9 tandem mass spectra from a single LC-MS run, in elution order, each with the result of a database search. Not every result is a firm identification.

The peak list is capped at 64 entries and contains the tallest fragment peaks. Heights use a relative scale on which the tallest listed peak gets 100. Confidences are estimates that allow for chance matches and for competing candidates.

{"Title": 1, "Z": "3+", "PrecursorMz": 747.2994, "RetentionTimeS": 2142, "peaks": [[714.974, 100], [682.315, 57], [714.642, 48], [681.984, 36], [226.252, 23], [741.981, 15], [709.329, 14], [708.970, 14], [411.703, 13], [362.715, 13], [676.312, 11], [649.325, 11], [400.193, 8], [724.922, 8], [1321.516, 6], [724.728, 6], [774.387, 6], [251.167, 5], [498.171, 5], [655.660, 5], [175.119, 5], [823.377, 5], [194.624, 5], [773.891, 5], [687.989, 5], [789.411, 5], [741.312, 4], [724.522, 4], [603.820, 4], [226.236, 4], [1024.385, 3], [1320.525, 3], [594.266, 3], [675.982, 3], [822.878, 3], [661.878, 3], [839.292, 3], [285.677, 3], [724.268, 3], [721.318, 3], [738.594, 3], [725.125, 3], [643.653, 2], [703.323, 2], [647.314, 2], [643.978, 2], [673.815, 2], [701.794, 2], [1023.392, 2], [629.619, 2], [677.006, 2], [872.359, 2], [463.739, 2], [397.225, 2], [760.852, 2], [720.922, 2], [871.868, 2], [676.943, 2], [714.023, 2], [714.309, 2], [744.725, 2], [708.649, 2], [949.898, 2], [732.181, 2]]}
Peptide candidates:
  SRSS[Phospho]PENGQVES[Phospho]PGS[Phospho]IGRR (prob. 85%)
  SRS[Phospho]SPENGQVES[Phospho]PGS[Phospho]IGRR (prob. 10%)
  S[Phospho]RSSPENGQVES[Phospho]PGS[Phospho]IGRR (prob. 5%)
Too few site-determining ions to place the modification firmly.
Formula: C79H137N30O40P3 | Theoretical neutral mass: 2238.8821 Da | Precursor mass error: -2.6 ppm
Peaks accounted for under the best match: 175.12 y1 | 194.62 y3(2+) | 251.17 y4(2+) | 411.70 y7(2+) | 701.79 y12(2+) | 871.87 y15(2+) | 498.17 b4 | 724.27 b6 | 1023.39 b9 | 285.68 y5-98(2+) | 362.72 y7-98(2+) | 822.88 y15-98(2+) | 949.90 y17-98(2+) | 400.19 b4-98 | 1320.53 b12-98 | 1024.39 b18-18(2+) | 714.64 p-98(3+) | 714.97 p-98(3+) iso1 | 823.38 y15-98(2+) iso1

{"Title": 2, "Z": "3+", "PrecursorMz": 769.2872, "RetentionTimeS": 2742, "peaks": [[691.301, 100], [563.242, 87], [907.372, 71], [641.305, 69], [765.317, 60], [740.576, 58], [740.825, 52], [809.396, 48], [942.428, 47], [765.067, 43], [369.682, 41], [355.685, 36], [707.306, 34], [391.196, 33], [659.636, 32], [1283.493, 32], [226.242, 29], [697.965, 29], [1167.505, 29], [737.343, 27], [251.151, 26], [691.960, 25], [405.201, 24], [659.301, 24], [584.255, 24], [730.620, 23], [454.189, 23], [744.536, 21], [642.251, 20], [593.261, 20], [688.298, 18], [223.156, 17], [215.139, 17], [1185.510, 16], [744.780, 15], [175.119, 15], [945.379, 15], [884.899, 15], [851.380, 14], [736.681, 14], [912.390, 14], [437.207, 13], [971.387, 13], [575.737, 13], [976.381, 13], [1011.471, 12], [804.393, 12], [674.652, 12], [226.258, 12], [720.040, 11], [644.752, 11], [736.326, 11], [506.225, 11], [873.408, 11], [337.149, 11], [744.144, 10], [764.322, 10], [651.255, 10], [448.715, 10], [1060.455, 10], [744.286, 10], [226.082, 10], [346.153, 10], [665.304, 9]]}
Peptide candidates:
  HITYGS[Phospho]PASS[Phospho]SSS[Phospho]IQGDSER (prob. 40%)
  HITYGS[Phospho]PASSS[Phospho]SS[Phospho]IQGDSER (prob. 30%)
  HITYGS[Phospho]PASSSS[Phospho]S[Phospho]IQGDSER (prob. 15%)
Too few site-determining ions to place the modification firmly.
Peaks accounted for under the best match: 175.12 y1 | 391.20 y3 | 506.23 y4 | 563.24 y5 | 691.30 y6 | 346.15 y6(2+) | 804.39 y7 | 971.39 y8 | 251.15 b2 | 907.37 b8 | 454.19 b8(2+) | 337.15 y6-18(2+) | 873.41 y8-98 | 437.21 y8-98(2+) | 651.26 y12-98(2+) | 641.31 b6-98 | 369.68 b7-98(2+) | 809.40 b8-98 | 405.20 b8-98(2+) | 448.72 b9-98(2+) | 575.74 b11-98(2+) | 223.16 a2 | 215.14 internal-IT

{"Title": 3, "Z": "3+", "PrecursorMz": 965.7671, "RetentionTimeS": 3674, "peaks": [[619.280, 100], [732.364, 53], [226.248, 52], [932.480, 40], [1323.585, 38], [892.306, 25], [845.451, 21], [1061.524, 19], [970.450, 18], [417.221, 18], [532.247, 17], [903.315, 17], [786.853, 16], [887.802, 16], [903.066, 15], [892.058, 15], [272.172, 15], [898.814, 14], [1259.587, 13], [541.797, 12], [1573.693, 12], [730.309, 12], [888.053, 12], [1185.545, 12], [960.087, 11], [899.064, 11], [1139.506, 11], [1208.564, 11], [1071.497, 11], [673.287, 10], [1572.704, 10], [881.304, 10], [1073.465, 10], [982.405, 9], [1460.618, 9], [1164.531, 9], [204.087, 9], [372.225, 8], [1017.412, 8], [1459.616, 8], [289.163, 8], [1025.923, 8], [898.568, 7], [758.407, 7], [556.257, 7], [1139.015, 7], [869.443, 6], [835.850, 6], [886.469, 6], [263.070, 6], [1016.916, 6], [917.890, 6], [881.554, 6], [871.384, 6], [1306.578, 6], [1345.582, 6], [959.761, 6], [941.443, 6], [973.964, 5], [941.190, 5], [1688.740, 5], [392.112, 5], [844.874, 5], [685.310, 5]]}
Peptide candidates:
  VAM[Dioxidation]THPMAVTNC[Carbamidomethyl]NIDM[Oxidation]ESLISDQNR (prob. 45%)
  VAMTHPM[Dioxidation]AVTNC[Carbamidomethyl]NIDM[Oxidation]ESLISDQNR (prob. 40%)
Too few site-determining ions to place the modification firmly.
Protein match: Coatomer subunit gamma (At4g34450, Q0WW26)
Peaks accounted for under the best match: 289.16 y2 | 417.22 y3 | 532.25 y4 | 619.28 y5 | 732.36 y6 | 845.45 y7 | 932.48 y8 | 1061.52 y9 | 1208.56 y10 | 1323.59 y11 | 871.38 b8 | 970.45 b9 | 1071.50 b10 | 1185.55 b11 | 1345.58 b12 | 673.29 b12(2+) | 1459.62 b13 | 730.31 b13(2+) | 1572.70 b14 | 786.85 b14(2+) | 917.89 b16(2+) | 982.41 b17(2+) | 1025.92 b18(2+) | 1139.02 b20(2+) | 1259.59 y11-64 | 835.85 b15-17(2+) | 1016.92 b18-18(2+) | 1017.41 b18-17(2+) | 1073.47 b19-18(2+) | 959.76 p-18(3+) | 960.09 p-17(3+) | 263.07 internal-DM[Oxidation] | 392.11 internal-DM[Oxidation]E | 1460.62 b13 iso1 | 1573.69 b14 iso1

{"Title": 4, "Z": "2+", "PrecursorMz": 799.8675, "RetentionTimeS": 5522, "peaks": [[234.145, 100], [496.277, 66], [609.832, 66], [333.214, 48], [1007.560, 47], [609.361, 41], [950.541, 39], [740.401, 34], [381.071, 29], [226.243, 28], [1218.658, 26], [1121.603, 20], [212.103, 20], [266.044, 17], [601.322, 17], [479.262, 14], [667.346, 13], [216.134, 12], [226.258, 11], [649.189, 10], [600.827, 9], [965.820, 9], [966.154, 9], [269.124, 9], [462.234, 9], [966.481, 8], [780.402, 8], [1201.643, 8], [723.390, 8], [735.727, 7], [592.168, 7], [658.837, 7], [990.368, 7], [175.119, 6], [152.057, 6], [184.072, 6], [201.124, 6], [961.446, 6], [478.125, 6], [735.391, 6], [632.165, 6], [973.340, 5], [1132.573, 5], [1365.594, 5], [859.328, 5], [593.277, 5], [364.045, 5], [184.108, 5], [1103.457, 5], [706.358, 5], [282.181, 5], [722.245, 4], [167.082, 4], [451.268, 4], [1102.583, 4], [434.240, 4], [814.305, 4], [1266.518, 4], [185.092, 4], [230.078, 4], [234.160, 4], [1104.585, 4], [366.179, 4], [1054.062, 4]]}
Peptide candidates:
  NC[Trioxidation]DPNGPLMLYVSK (prob. 90%)
Formula: C67H107N17O24S2 | Theoretical neutral mass: 1597.7116 Da | Precursor mass error: +5.5 ppm | Protein match: Elongation factor 2 (LOS1, Q9ASR1)
Peaks accounted for: 234.15 y2 | 333.21 y3 | 496.28 y4 | 609.36 y5 | 740.40 y6 | 950.54 y8 | 1007.56 y9 | 1121.60 y10 | 1218.66 y11 | 609.83 y11(2+) | 667.35 y12(2+) | 266.04 b2 | 381.07 b3 | 478.13 b4 | 592.17 b5 | 649.19 b6 | 859.33 b8 | 990.37 b9 | 1103.46 b10 | 1266.52 b11 | 1365.59 b12 | 216.13 y2-18 | 1104.59 y10-17 | 600.83 y11-18(2+) | 601.32 y11-17(2+) | 658.84 y12-17(2+) | 364.05 b3-17 | 632.17 b6-17 | 973.34 b9-17 | 184.11 internal-PN-28 | 212.10 internal-PN | 269.12 internal-PNG | 366.18 internal-PNGP | 479.26 internal-PNGPL

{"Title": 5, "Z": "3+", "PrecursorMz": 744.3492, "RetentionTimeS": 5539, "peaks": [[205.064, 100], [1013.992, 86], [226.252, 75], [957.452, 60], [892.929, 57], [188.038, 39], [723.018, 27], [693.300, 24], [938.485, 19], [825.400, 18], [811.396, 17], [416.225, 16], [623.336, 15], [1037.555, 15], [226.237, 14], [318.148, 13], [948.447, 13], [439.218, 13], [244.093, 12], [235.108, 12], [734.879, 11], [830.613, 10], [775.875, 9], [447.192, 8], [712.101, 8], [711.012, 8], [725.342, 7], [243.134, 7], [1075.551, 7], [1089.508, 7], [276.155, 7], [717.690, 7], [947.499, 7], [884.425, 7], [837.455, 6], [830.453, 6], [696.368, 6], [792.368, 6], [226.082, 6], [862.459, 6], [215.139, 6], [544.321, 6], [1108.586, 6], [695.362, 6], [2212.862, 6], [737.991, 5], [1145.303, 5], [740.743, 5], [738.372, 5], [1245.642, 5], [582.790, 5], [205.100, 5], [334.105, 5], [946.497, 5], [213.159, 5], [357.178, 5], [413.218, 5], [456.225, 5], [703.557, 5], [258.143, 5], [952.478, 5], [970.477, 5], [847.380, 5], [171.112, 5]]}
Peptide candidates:
  GM[Oxidation]IEYAW[Trp->Kynurenin]DHAVISDALYEK (prob. 85%)
Formula: C100H147N23O33S | Theoretical neutral mass: 2230.0252 Da | Precursor mass error: +0.2 ppm
Peaks accounted for: 276.16 y2 | 439.22 y3 | 623.34 y5 | 738.37 y6 | 825.40 y7 | 938.49 y8 | 1037.56 y9 | 1108.59 y10 | 1245.64 y11 | 775.88 y13(2+) | 811.40 y14(2+) | 892.93 y15(2+) | 957.45 y16(2+) | 1013.99 y17(2+) | 725.34 y18(3+) | 205.06 b2 | 318.15 b3 | 447.19 b4 | 258.14 y2-18 | 884.43 y15-17(2+) | 948.45 y16-18(2+) | 723.02 p-64(3+) | 171.11 internal-AV | 213.16 internal-VI | 215.14 internal-IE-28 | 235.11 internal-YA | 243.13 internal-IE

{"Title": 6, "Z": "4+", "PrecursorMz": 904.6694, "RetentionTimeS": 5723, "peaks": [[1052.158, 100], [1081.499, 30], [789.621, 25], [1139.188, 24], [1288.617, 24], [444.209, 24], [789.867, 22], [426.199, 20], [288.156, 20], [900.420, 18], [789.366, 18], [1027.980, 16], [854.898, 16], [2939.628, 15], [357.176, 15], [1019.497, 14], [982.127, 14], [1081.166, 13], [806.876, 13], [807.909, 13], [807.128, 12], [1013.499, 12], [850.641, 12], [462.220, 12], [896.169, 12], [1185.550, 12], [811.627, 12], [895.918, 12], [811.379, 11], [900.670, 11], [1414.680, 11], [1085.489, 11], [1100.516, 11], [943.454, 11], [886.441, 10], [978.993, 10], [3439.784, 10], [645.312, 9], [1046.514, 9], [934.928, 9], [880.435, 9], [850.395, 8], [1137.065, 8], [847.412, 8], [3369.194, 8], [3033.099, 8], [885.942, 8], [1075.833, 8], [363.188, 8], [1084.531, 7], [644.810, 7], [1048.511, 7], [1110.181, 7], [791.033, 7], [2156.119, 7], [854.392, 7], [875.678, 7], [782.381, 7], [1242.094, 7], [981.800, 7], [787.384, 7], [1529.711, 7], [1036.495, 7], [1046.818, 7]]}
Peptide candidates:
  SLSSSPDN[Deamidated]GSSLLSLDSVS[Phospho]SPTKPHGTDVTFASEK (prob. 75%)
  SLSSSPDNGSSLLSLDSVSS[Phospho]PTKPHGTDVTFASEK at M+1 (prob. 10%)
Protein match: Zinc finger CCCH domain-containing protein 56 (At5g12850, Q9LXV4)
Peaks accounted for under the best match: 363.19 y3 | 1288.62 y12 | 644.81 y12(2+) | 807.91 y15(2+) | 934.93 y17(2+) | 1027.98 y19(2+) | 1085.49 y20(2+) | 1185.55 y22(2+) | 1242.09 y23(2+) | 1052.16 y30(3+) | 1081.17 y31(3+) | 1110.18 y32(3+) | 1139.19 y33(3+) | 288.16 b3 | 462.22 b5 | 1036.50 y10-18 | 885.94 y17-98(2+) | 978.99 y19-98(2+) | 357.18 b4-18 | 444.21 b5-18 | 900.42 p-17(4+) | 645.31 y12(2+) iso1 | 886.44 y17-98(2+) iso1 | 900.67 p-17(4+) iso1 | 1081.50 y31(3+) iso1

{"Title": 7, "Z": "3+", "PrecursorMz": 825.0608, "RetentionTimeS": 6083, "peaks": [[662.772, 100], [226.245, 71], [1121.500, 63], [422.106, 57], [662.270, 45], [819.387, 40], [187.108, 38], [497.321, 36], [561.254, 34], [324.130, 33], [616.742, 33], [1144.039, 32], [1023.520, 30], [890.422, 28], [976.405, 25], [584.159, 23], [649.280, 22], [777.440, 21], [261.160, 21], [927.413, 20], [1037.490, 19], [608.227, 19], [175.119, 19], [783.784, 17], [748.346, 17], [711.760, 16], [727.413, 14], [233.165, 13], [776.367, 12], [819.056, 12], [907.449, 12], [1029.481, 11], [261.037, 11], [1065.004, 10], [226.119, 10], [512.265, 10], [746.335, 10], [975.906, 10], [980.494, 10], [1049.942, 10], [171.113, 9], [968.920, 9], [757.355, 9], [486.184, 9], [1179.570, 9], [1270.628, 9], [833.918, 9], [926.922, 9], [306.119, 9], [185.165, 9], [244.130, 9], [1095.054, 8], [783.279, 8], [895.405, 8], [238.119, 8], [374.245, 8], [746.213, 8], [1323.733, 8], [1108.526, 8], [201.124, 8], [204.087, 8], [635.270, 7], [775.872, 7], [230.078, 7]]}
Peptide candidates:
  SVGTADEFFLATIPESSGS[Phospho]PPKR (prob. 55%)
  SVGTADEFFLATIPES[Phospho]SGSPPKR (prob. 15%)
  SVGTADEFFLATIPESS[Phospho]GSPPKR (prob. 15%)
Too few site-determining ions to place the modification firmly.
Peaks accounted for under the best match: 175.12 y1 | 497.32 y4 | 895.41 y8 | 1121.50 y10 | 561.25 y10(2+) | 833.92 y15(2+) | 907.45 y16(2+) | 1029.48 y18(2+) | 1065.00 y19(2+) | 1144.04 y21(2+) | 187.11 b2 | 244.13 b3 | 1023.52 y10-98 | 512.27 y10-98(2+) | 980.49 y18-98(2+) | 1095.05 y21-98(2+) | 226.12 b3-18 | 819.06 p-18(3+) | 819.39 p-17(3+)

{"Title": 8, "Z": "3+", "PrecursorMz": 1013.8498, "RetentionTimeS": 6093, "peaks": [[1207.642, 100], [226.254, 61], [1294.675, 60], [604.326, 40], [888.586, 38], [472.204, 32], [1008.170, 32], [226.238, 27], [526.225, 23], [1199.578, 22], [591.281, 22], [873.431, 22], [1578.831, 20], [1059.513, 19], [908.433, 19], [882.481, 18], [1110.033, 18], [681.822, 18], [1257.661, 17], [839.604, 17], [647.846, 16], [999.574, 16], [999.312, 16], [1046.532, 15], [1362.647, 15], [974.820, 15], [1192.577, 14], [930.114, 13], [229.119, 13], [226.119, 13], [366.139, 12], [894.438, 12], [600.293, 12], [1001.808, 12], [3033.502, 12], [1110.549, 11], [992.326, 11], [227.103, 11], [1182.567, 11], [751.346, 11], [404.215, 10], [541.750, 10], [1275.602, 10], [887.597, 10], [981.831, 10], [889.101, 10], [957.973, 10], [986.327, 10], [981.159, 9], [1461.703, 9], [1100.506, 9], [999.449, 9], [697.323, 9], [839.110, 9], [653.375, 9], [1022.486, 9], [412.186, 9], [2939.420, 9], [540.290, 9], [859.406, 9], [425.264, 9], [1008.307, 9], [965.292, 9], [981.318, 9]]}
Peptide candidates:
  APENNPQFTTVYVGNLSPEVTQLDLHR (prob. 98%)
Formula: C134H207N37O44 | Theoretical neutral mass: 3038.5098 Da | Precursor mass error: +5.9 ppm | Peptide ends: one end was not made by the enzyme
Peaks accounted for: 425.26 y3 | 540.29 y4 | 653.38 y5 | 882.48 y7 | 1207.64 y10 | 604.33 y10(2+) | 1294.68 y11 | 647.85 y11(2+) | 1578.83 y14 | 1257.66 y22(2+) | 412.19 b4 | 526.23 b5 | 751.35 b7 | 999.45 b9 | 1100.51 b10 | 1199.58 b11 | 1362.65 b12 | 1461.70 b13 | 1008.17 p-17(3+)

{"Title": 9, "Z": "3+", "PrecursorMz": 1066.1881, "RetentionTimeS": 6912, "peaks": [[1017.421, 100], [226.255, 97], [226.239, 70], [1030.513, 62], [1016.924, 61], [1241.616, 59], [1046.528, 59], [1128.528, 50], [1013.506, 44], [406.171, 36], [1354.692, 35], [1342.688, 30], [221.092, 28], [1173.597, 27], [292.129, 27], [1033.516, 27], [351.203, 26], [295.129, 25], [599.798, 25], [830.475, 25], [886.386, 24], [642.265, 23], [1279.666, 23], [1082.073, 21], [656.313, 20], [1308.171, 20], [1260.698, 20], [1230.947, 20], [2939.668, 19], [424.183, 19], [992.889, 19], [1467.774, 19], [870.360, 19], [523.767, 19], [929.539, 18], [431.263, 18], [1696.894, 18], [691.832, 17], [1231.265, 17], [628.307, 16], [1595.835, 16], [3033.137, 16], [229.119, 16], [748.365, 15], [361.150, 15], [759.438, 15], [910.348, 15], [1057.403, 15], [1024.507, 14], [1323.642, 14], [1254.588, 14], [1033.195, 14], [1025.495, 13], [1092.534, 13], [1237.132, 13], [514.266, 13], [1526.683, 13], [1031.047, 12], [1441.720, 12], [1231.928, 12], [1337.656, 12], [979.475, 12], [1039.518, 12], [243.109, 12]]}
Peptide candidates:
  DGNHAFPFPASIGALSEGS[Phospho]PSFVATQVGNLK at M+1 (prob. 75%)
  DGNHAFPFPASIGALS[Phospho]EGSPSFVATQVGNLK at M+1 (prob. 10%)
Too few site-determining ions to place the modification firmly.
Peaks accounted for under the best match: 431.26 y4 | 759.44 y7 | 830.48 y8 | 929.54 y9 | 1260.70 y12 | 642.27 b6 | 886.39 b8 | 1254.59 b12 | 656.31 b13(2+) | 691.83 b14(2+) | 748.37 b15(2+) | 1033.20 p-98(3+)

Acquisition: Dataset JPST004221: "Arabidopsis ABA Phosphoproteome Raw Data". The origin of the sample is Arabidopsis thaliana. Sample details: strain: Col-0; genotype: wild type; material: shoot; treatment: abscisic acid (ABA); dose: 50 µM; time: 90 min; extract: phosphopeptide enrichment (HAMMOC). The digest was prepared with trypsin. How were the spectra acquired? On Q Exactive, using HCD.